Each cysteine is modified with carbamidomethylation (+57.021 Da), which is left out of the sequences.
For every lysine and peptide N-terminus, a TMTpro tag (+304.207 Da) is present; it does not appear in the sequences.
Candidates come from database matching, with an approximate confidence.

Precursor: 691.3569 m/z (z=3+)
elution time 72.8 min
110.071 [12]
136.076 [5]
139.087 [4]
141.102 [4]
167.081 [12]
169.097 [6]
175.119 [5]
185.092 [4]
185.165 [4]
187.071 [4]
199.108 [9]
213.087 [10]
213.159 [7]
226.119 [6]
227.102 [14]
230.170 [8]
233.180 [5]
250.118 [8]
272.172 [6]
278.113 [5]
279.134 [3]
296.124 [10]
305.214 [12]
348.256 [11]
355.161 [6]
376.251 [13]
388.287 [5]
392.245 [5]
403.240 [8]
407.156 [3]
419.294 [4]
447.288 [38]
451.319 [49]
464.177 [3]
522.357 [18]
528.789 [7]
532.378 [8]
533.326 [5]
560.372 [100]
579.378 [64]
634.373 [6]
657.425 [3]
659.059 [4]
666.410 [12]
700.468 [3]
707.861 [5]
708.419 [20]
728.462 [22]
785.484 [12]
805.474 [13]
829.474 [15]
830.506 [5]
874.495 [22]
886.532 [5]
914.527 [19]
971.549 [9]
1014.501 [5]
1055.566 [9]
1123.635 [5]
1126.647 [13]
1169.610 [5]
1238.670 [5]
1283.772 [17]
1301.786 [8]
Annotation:
451.319 y(1)
522.357 y(2)
579.378 y(3)
708.419 y(4)
805.474 y(5)
403.240 y(5)++
376.251 b(1)
447.288 b(2)
560.372 b(3)
657.425 b(4)
728.462 b(5)
785.484 b(6)
914.527 b(7)
971.549 b(8)
874.495 y(6)-H3PO4
707.861 y(12)-H3PO4++
1169.610 b(10)-H3PO4
348.256 a(1)
419.294 a(2)
532.378 a(3)
700.468 a(5)
886.532 a(7)
141.102 internal-PA-CO
169.097 internal-PA
187.071 internal-GE
199.108 internal-PE-CO
226.119 internal-PAG
227.102 internal-PE
355.161 internal-PAGE
305.214 cleaved tag
Putative IDs:
- AALPAGEGES(+79.97)PEGAK (99%)
Elemental formula: C74[13C]14H145N18[15N]4O32P
Theoretical neutral mass: 2071.0484 Da
Share of listed intensity explained: 68%
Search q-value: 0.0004
From protein: Amphiphysin (Amph, O08838)

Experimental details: Sample species: Rattus norvegicus. Digested with trypsin. Data were collected on Q Exactive HF.